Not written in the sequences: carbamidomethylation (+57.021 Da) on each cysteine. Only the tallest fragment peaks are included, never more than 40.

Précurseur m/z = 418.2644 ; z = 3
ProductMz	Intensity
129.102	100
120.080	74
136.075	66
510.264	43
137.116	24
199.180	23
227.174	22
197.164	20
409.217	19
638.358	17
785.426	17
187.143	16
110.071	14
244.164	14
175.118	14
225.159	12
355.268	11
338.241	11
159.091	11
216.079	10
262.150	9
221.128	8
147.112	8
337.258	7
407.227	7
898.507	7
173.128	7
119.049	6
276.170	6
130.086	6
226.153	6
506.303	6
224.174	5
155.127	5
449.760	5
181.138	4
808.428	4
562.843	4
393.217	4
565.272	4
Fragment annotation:
| m/z | ion |
|---|---|
| 120.080 | immonium F |
| 175.118 | y1 |
| 199.180 | int(LL-CO) |
| 224.174 | b2-H2O |
| 225.159 | b2-NH3 |
| 227.174 | int(LL) |
| 262.150 | y2 |
| 276.170 | int(FK) |
| 337.258 | b3-H2O |
| 338.241 | b3-NH3 |
| 355.268 | b3 |
| 393.217 | y6²⁺ |
| 409.217 | y3 |
| 449.760 | y7²⁺ |
| 506.303 | y8²⁺ |
| 510.264 | y4 |
| 562.843 | y9²⁺ |
| 638.358 | y5 |
| 785.426 | y6 |
| 898.507 | y7 |
Interpretation: KLLLFKTFSR (confidence 99%)
Modified residues: none; Chemical formula: C61H101N15O13; Cleavages seen: 9 of 9; Protein's organism: Homo sapiens; Residues the ladder does not order: none

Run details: Biological source: Homo sapiens. Experimental condition: material: primary proximal tubular epithelial cells; method: SILAC spike-in (heavy reference), Q Exactive. The experiment used HCD for fragmentation.